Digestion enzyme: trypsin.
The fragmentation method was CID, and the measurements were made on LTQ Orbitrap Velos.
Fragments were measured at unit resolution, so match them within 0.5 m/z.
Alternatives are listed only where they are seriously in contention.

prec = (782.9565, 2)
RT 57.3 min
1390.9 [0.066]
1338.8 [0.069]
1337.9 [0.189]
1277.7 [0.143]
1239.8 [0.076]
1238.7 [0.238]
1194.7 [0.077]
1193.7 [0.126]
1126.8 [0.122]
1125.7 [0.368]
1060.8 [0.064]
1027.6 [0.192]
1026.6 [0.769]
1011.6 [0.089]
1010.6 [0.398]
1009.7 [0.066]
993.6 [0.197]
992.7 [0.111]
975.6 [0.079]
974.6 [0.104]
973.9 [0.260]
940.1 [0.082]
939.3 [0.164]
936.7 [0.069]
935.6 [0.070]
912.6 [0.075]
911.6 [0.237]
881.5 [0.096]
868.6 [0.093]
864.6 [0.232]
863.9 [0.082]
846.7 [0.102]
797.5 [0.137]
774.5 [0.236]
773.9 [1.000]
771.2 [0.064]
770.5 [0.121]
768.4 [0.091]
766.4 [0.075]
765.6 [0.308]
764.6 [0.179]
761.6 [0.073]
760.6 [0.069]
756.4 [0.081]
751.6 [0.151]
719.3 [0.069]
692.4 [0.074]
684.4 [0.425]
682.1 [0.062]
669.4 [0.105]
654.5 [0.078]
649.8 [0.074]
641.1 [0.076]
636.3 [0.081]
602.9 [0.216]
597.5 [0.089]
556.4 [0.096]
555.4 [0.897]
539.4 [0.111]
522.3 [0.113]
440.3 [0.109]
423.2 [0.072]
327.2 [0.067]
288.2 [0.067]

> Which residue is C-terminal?
Arginine, i.e. R.

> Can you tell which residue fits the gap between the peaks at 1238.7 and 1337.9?
The separation is 99.2, consistent with valine (V) at residue mass 99.1.

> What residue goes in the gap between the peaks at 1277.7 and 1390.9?
Subtraction gives 113.2, which matches the residue mass of leucine or isoleucine (L/I) (113.1).

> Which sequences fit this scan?
QVVLVDNLEPAVIR (0.99)

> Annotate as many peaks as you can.
288.2 = y2, 327.2 = b3, 423.2 = b4-NH3, 440.3 = b4, 522.3 = b5-NH3, 539.4 = b5, 555.4 = y5, 556.4 = y5 M+1, 636.3 = b6-H2O, 654.5 = b6, 669.4 = y12 2+, 684.4 = y6, 768.4 = b7, 773.9 = precursor-H2O 2+, 797.5 = y7, 864.6 = b8-NH3, 881.5 = b8, 911.6 = y8, 912.6 = y8 M+1, 992.7 = b9-H2O, 993.6 = b9-NH3, 1009.7 = y9-NH3, 1010.6 = b9, 1011.6 = b9 M+1, 1026.6 = y9, 1027.6 = y9 M+1, 1125.7 = y10, 1126.8 = y10 M+1, 1238.7 = y11, 1239.8 = y11 M+1, 1277.7 = b12, 1337.9 = y12, 1338.8 = y12 M+1, 1390.9 = b13

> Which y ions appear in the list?
y2, y5, y6, y7, y8, y9, y10, y11 and y12.

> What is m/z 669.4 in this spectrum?
The ion at m/z 669.4 is y12 2+, corresponding to the last 12 residues (VLVDNLEPAVIR), charge 2+.

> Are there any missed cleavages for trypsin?
No missed cleavages.

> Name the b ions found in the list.
b3, b4, b5, b6, b7, b8, b9, b12 and b13.